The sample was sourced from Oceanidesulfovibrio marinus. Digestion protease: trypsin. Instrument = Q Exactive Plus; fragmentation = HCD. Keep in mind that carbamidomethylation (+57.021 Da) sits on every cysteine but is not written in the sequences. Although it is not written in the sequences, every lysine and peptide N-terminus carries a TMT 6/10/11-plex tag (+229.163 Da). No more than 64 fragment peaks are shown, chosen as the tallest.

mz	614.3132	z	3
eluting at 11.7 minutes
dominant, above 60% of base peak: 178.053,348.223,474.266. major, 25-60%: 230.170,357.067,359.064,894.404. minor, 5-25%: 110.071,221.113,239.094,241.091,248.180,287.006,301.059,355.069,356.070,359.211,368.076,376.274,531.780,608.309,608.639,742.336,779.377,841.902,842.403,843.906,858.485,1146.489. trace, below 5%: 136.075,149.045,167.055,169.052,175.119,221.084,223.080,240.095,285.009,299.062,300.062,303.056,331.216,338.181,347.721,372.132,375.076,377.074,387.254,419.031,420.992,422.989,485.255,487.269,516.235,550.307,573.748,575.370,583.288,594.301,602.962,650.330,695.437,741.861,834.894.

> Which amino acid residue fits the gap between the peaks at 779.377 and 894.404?
That is a gap of 115.027, so it matches aspartate (D) (residue mass 115.027).

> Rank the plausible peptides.
EGAYEDHDYRK
Conf.: very strong, 99%

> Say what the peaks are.
348.22,y3++
474.27,y5++
230.17,tag ion
894.40,b6
608.64,p-NH3+++
1146.49,b8
608.31,p-H2O+++
376.27,y1
110.07,imm H
359.21,b1
779.38,b5
531.78,y6++
741.86,y10++
487.27,b3
573.75,b8++
331.22,a1
695.44,y3
516.24,b7++
136.08,imm Y
650.33,b4

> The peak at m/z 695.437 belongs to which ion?
The peak at m/z 695.437 is y3: the last 3 residues (YRK), charge 1+.